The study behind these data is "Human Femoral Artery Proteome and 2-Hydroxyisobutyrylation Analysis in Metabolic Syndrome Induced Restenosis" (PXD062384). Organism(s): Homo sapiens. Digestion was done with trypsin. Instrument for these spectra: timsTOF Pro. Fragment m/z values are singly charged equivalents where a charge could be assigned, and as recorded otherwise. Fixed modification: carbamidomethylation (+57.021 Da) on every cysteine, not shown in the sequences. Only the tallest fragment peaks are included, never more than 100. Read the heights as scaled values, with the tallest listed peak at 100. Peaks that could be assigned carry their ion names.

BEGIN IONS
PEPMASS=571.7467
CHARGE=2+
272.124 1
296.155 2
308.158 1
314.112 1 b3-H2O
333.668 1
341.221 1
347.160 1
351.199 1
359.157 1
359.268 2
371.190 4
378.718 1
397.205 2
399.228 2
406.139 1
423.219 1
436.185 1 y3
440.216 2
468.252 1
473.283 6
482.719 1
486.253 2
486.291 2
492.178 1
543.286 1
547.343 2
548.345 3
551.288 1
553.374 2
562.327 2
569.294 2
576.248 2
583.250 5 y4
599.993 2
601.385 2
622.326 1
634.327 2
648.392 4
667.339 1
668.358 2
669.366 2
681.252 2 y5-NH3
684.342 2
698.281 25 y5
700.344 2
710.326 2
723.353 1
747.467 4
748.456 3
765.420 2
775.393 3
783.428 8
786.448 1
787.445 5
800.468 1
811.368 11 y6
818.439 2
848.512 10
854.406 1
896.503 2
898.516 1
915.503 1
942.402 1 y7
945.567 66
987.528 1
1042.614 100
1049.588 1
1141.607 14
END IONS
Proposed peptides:
  EAMLN(deam)FCEK	high
Modified residues: deamidation on N5
Monoisotopic mass: 1141.4784 Da
From protein: Leiomodin-1 (LMOD1, P29536)
Position in protein: 66-74
Protein's organism: Homo sapiens
Residues the ladder does not order: E1-A2, C7-K9